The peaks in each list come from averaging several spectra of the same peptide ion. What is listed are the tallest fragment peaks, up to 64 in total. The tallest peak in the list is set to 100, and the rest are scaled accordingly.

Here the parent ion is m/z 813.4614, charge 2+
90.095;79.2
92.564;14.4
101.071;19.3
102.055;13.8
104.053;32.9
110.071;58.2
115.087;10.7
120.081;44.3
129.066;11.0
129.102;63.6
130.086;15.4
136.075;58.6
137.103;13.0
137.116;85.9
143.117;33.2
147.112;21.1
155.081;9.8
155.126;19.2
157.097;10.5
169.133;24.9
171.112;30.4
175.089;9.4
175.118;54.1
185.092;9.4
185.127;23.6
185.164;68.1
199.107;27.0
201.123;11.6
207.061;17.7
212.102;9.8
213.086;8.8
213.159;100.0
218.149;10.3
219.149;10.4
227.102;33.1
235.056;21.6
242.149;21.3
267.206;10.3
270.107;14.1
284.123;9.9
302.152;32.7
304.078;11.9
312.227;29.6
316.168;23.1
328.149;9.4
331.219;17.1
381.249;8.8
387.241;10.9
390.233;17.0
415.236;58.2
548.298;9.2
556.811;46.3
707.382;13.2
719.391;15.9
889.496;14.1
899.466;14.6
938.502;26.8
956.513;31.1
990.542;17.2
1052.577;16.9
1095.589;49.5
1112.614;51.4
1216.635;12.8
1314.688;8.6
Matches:
  VLVCVPVGATQVERR | 90%
Mods: none | Calculated mass: 1624.9083 Da | Protein: Cell shape-determining protein MreB (mreB, P0A9X4) | Species: Escherichia coli | Residues the ladder does not order: V1-L2, P6-E13
Marked peaks: 101.071 Q immonium, 102.055 E immonium, 175.118 y1, 185.164 a2, 213.159 b2, 302.152 int(VCV), 312.227 b3, 316.168 int(LVC), 331.219 y2, 387.241 a4, 415.236 b4, 548.298 y10-NH3++, 556.811 y10++, 707.382 y13++, 899.466 y8-NH3, 1095.589 y10-NH3, 1112.614 y10, 1314.688 y12

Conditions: The sample originates from Escherichia coli. Which fragmentation method? HCD.